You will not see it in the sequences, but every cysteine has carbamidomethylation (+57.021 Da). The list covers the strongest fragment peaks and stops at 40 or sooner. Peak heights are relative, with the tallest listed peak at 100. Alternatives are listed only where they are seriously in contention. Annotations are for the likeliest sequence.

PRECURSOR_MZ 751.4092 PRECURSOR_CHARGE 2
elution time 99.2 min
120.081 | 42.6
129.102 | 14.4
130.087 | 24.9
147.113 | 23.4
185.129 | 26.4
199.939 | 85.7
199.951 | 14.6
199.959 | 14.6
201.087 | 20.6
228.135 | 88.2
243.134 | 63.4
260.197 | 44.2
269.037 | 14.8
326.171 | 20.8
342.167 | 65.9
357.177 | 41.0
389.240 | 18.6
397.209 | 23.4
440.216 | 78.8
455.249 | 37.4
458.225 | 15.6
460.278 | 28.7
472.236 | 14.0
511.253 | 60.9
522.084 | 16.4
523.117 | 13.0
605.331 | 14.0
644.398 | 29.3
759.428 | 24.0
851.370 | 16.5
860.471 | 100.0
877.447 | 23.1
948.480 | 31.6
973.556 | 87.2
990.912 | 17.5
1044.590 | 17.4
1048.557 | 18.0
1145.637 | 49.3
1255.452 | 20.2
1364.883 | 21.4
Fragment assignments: 129.102 = y1-H2O | 130.087 = y1-NH3 | 147.113 = y1 | 185.129 = int(AI) | 201.087 = int(AE) | 228.135 = b2 | 243.134 = int(LE) | 260.197 = y2 | 357.177 = b3 | 389.240 = y3 | 440.216 = b4-H2O | 458.225 = b4 | 460.278 = y4 | 511.253 = b5-H2O | 644.398 = y6 | 759.428 = y7 | 860.471 = y8 | 973.556 = y9 | 1044.590 = y10 | 1145.637 = y11
Rank 1: (carb)-ALETAITDLAAELK, 90%
PTMs: carbamylation on the N-terminus
Chemical formula: C65H112N16O24
Precursor error: +0.2 ppm
Explained intensity: 62%
Precursor neutral mass: 1500.804 Da
Residues the ladder does not order: A1-L2, L9-A10

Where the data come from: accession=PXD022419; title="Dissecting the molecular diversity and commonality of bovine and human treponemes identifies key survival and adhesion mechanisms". The digestion used trypsin. Recorded on Q Exactive.